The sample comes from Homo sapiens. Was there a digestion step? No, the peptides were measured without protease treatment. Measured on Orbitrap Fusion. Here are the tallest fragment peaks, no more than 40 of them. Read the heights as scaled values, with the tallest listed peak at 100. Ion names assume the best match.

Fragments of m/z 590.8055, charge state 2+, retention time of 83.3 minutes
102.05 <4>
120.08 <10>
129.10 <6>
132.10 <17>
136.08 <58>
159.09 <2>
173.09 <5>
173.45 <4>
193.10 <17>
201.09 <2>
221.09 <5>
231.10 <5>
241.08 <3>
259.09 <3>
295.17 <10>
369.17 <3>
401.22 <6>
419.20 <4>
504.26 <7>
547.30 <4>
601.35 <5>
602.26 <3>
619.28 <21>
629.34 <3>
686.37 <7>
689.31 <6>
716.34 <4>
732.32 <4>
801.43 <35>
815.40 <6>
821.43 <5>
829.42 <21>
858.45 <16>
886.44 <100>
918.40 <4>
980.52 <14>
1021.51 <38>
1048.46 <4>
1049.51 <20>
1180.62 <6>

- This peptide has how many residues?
  The peptide is 10 residues long.

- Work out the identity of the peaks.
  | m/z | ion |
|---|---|
| 132.10 | y1 +I |
| 295.17 | y2 +Y |
| 980.52 | y8 |
| 201.09 | b2 +AE |
| 504.26 | b4 +FR |
| 619.28 | b5 +D |
| 716.34 | b6 +P |
| 829.42 | b7 +L |
| 886.44 | b8 +G |
| 1049.51 | b9 +Y |
| 602.26 | b5-NH3 |
| 173.09 | a2 |
| 801.43 | a7 |
| 858.45 | a8 |
| 1021.51 | a9 |
| 193.10 | internal-GY-CO |
| 221.09 | internal-GY |
| 419.20 | internal-FRD |
| 102.05 | imm(E) |
| 120.08 | imm(F) |
| 136.08 | imm(Y) |

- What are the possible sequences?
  {"AEFRDPLGYI": "very strong, 99%"}

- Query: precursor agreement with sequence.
  The m/z calculates to 590.8035, so the error is +3.4 ppm.